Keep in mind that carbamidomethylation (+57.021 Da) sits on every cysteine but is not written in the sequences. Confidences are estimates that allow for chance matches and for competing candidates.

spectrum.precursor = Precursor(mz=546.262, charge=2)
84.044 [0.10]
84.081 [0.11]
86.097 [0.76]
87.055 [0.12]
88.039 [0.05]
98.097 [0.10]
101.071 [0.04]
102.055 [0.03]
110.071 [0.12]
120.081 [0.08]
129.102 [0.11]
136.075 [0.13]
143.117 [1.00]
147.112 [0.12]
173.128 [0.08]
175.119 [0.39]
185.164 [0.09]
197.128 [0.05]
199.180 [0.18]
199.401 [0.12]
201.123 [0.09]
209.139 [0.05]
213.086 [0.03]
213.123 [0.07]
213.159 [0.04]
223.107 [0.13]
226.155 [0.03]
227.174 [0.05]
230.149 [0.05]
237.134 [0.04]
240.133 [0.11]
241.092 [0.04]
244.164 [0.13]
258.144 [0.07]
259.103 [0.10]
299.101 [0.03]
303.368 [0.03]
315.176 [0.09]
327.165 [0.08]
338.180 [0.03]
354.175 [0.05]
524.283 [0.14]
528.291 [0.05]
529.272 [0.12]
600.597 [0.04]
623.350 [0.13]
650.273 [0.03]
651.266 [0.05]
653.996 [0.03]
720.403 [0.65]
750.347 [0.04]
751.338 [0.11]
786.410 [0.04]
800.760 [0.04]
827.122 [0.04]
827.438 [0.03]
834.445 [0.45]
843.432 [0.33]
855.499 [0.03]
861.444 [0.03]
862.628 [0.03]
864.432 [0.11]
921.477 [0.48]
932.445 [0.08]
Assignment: TM[+15.9949]GYVFTTR - 90%
Molecular formula: C48H74N12O15S; Matched intensity: 15%; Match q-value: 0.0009
Identified fragments: 175.119 (y1+) | 524.283 (y4+) | 623.350 (y5+) | 786.410 (y6+) | 843.432 (y7+) | 120.081 (imm(F)) | 136.075 (imm(Y))

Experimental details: Source organism: Schistosoma mansoni. Reanalysis of shotgun proteomics data from dissected esophageal fragments of adult Schistosoma mansoni worms, aimed at characterising esophageal gland proteins (such as MEG proteins) as potential vaccine antigens. The original design compared esophageal fragments with the posterior male body as a reference proteome. Cleaved with trypsin. The spectra were recorded on Q Exactive HF.